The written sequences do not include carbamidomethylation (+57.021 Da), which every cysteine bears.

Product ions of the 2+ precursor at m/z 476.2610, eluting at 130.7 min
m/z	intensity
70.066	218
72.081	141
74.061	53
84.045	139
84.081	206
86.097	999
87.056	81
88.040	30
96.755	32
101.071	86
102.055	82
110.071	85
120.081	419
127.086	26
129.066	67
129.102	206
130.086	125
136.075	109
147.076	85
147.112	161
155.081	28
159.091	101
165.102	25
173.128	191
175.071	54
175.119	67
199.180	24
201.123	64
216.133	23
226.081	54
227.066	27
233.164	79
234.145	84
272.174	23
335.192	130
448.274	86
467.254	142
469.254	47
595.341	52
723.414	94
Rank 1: QDLFITSK - 99%
PTMs: none
Mass error: +0.2 ppm
Explained intensity: 64%
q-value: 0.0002
Observed mass: 950.507 Da
Matched peaks:
74.061 → imm T
84.045 → imm Q-NH3
84.081 → imm K-NH3
86.097 → imm L/I
88.040 → imm D
101.071 → a1
120.081 → imm F
129.102 → y1-H2O
130.086 → y1-NH3
147.112 → y1
216.133 → y2-H2O
226.081 → b2-H2O
227.066 → b2-NH3
234.145 → y2
335.192 → y3
448.274 → y4
467.254 → prec-H2O^2
595.341 → y5

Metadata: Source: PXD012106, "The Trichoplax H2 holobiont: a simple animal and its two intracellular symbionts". The analysed material came from Trichoplax sp. H2. Sample conditions: material: whole animals. Proteins were proteolysed with trypsin. Fragmentation: HCD; instrument: Q Exactive.